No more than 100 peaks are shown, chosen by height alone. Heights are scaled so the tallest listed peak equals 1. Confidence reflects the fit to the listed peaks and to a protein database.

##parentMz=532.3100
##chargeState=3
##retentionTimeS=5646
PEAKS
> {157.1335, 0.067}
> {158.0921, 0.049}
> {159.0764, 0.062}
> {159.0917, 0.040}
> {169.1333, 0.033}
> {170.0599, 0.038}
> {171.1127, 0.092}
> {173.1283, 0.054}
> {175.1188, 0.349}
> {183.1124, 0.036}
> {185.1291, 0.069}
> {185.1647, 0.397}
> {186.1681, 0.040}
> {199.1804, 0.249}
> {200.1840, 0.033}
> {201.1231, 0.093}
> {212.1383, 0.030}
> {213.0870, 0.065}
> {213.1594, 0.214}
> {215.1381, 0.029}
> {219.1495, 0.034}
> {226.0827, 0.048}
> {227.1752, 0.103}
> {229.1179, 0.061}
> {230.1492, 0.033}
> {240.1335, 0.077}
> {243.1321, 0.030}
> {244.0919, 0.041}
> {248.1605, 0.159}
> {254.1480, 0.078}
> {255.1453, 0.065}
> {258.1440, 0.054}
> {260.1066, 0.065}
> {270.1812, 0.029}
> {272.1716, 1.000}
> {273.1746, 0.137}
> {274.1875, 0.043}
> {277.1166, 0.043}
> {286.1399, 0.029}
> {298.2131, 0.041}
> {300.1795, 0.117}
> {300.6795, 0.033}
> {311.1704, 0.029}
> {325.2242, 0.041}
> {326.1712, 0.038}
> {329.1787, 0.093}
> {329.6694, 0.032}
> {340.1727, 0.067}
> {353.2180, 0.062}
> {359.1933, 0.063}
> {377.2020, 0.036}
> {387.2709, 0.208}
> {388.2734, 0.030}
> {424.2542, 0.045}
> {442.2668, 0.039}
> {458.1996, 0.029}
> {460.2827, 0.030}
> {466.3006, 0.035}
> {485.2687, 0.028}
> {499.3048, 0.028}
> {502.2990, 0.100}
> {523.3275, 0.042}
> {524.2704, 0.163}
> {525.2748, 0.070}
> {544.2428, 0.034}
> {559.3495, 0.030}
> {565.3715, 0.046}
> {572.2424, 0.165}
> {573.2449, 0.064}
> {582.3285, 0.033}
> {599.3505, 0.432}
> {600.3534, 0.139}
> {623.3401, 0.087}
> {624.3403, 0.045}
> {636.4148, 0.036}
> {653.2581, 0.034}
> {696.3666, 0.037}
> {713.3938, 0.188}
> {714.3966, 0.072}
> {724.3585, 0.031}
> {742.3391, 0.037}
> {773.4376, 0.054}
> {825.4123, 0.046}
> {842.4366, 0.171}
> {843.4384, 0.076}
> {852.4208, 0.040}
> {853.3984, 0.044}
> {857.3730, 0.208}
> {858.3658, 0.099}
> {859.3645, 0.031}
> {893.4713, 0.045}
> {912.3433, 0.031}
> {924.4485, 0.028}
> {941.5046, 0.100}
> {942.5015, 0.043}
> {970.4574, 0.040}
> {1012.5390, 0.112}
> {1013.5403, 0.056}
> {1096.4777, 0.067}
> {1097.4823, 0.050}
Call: VILGTVAVENPDLVR (prob. 99%)
Mods: none | Precursor error: -0.5 ppm | Share of listed intensity explained: 40% | Bond coverage: 10 of 14 | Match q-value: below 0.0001 | Organism: Ruegeria pomeroyi | Observed mass: 1593.908 Da | Stretches of unproven order: V1-I2, L3-V6
Fragment matches: 158.0921 -> y1-NH3, 175.1188 -> y1, 185.1647 -> a2, 186.1681 -> a2 M+1, 213.1594 -> b2, 240.1335 -> internal-GTV-H2O, 258.1440 -> internal-GTV, 270.1812 -> internal-VAV, 274.1875 -> y2, 300.1795 -> y5 2+, 300.6795 -> y5 2+ M+1, 326.1712 -> internal-PDL, 387.2709 -> y3, 388.2734 -> y3 M+1, 466.3006 -> b5-H2O, 485.2687 -> y4-NH3, 502.2990 -> y4, 565.3715 -> b6-H2O, 582.3285 -> y5-NH3, 599.3505 -> y5, 600.3534 -> y5 M+1, 696.3666 -> y6-NH3, 713.3938 -> y6, 714.3966 -> y6 M+1, 825.4123 -> y7-NH3, 842.4366 -> y7, 843.4384 -> y7 M+1, 941.5046 -> y8, 942.5015 -> y8 M+1, 1012.5390 -> y9, 1013.5403 -> y9 M+1

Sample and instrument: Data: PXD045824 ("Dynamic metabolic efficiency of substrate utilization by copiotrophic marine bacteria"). Species in the dataset: Alteromonas macleodii and Ruegeria pomeroyi DSS-3. Conditions of this sample: strain: DSS-3; material: cells; medium: glucose + acetate. The digesting enzyme was trypsin. Note that the instrument was Orbitrap Fusion.